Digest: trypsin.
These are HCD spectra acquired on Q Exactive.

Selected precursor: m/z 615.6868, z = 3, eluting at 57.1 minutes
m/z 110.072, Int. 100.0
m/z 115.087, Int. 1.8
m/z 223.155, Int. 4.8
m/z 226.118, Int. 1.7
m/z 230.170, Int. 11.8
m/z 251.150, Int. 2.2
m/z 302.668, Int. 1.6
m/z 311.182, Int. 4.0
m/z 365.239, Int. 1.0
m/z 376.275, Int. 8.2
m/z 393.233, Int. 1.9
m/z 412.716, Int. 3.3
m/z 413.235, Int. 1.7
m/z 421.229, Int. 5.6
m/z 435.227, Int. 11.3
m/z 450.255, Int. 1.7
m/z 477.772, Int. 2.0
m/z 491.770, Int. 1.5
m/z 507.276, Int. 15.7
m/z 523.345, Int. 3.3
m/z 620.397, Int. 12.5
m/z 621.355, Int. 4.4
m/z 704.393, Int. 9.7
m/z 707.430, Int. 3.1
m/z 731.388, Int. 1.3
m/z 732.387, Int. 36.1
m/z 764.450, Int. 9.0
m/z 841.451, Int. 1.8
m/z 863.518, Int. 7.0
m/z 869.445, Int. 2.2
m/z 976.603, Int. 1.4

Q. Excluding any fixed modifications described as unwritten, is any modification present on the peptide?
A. Yes - a TMT 6/10/11-plex tag on the N-terminus and a TMT 6/10/11-plex tag on K13.

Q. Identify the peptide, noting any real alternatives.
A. [TMT6plex]-YGGPQHIVGSPFK[TMT6plex]
Confidence: secure

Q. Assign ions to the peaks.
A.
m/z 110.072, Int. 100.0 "H immonium"
m/z 115.087, Int. 1.8 "none"
m/z 223.155, Int. 4.8 "internal HI-CO"
m/z 226.118, Int. 1.7 "internal PQ"
m/z 230.170, Int. 11.8 "cleaved tag"
m/z 251.150, Int. 2.2 "internal HI"
m/z 302.668, Int. 1.6 "none"
m/z 311.182, Int. 4.0 "none"
m/z 365.239, Int. 1.0 "a1"
m/z 376.275, Int. 8.2 "y1"
m/z 393.233, Int. 1.9 "b1"
m/z 412.716, Int. 3.3 "none"
m/z 413.235, Int. 1.7 "none"
m/z 421.229, Int. 5.6 "none"
m/z 435.227, Int. 11.3 "b6++"
m/z 450.255, Int. 1.7 "b2"
m/z 477.772, Int. 2.0 "none"
m/z 491.770, Int. 1.5 "b7++"
m/z 507.276, Int. 15.7 "b3"
m/z 523.345, Int. 3.3 "y2"
m/z 620.397, Int. 12.5 "y3"
m/z 621.355, Int. 4.4 "none"
m/z 704.393, Int. 9.7 "a5"
m/z 707.430, Int. 3.1 "y4"
m/z 731.388, Int. 1.3 "none"
m/z 732.387, Int. 36.1 "b5"
m/z 764.450, Int. 9.0 "y5"
m/z 841.451, Int. 1.8 "a6"
m/z 863.518, Int. 7.0 "y6"
m/z 869.445, Int. 2.2 "b6"
m/z 976.603, Int. 1.4 "y7"